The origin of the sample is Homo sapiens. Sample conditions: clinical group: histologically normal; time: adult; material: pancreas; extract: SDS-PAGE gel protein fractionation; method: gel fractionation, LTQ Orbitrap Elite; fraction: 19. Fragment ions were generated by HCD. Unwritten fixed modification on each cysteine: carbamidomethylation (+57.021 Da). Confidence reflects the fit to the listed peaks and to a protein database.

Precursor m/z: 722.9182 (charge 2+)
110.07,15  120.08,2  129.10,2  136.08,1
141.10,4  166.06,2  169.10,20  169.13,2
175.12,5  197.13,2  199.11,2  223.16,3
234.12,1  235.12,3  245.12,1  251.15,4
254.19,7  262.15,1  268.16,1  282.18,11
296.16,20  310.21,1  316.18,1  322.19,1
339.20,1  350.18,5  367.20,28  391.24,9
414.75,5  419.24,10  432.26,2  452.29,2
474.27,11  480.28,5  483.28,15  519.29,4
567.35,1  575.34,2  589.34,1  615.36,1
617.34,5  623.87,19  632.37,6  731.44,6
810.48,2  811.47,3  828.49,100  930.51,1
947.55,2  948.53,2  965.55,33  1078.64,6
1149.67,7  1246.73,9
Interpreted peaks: 175.12 [y1] | 262.15 [y2] | 432.26 [y4] | 519.29 [y5] | 632.37 [y6] | 731.44 [y7] | 828.49 [y8] | 414.75 [y8²⁺] | 965.55 [y9] | 483.28 [y9²⁺] | 1078.64 [y10] | 1149.67 [y11] | 575.34 [y11²⁺] | 1246.73 [y12] | 623.87 [y12²⁺] | 199.11 [b2] | 296.16 [b3] | 367.20 [b4] | 480.28 [b5] | 617.34 [b6] | 245.12 [y2-NH3] | 810.48 [y8-H2O] | 811.47 [y8-NH3] | 947.55 [y9-H2O] | 948.53 [y9-NH3] | 474.27 [y9-H2O²⁺] | 268.16 [a3] | 339.20 [a4] | 452.29 [a5] | 589.34 [a6] | 141.10 [int PA-CO] | 169.10 [int PA] | 169.13 [int VP-CO] | 197.13 [int VP] | 223.16 [int IH-CO] | 235.12 [int HP] | 251.15 [int IH] | 282.18 [int PAI] | 310.21 [int PVL] | 322.19 [int AIH] | 419.24 [int PAIH] | 567.35 [int PVLSGL] | 615.36 [int PAIHPV] | 110.07 [immonium H]
Shortlist: {"[+42.0106]-GVPAIHPVLSGLSR": 0.99}
Elemental formula: C65H109N19O18; Bonds covered: 11 of 13; Precursor neutral mass: 1443.822 Da